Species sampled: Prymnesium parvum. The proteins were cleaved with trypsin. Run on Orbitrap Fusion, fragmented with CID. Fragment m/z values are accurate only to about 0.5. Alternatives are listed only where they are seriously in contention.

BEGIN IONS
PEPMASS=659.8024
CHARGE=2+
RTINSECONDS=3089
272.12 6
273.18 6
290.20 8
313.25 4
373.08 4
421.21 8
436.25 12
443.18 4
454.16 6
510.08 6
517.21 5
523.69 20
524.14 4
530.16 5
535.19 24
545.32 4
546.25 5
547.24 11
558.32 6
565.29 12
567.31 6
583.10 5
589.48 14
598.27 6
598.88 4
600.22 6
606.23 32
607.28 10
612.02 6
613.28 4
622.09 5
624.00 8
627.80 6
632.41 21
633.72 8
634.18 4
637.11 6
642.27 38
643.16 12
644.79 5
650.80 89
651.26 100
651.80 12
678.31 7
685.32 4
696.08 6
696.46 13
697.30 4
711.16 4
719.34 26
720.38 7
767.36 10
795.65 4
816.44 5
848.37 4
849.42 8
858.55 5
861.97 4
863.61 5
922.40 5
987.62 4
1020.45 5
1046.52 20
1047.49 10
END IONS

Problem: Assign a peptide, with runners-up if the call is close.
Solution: QGSPTELANMDR (99%)

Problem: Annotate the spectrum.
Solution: 272.12 y2-H2O, 290.20 y2, 421.21 y3, 443.18 a5, 454.16 b5-NH3, 517.21 y4-H2O, 523.69 y9²⁺, 535.19 y4, 567.31 y10²⁺, 600.22 b6, 606.23 y5, 607.28 y5+i, 651.26 precursor-H2O²⁺, 685.32 a7, 719.34 y6, 720.38 y6+i, 767.36 b8-NH3, 848.37 y7, 1046.52 y9, 1047.49 y9+i

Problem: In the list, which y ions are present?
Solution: y2, y3, y4, y5, y6, y7, y9 and y10.

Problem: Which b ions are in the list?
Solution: b6.

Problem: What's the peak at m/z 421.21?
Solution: The ion y3 accounts for m/z 421.21: the last 3 residues (MDR), charge 1+.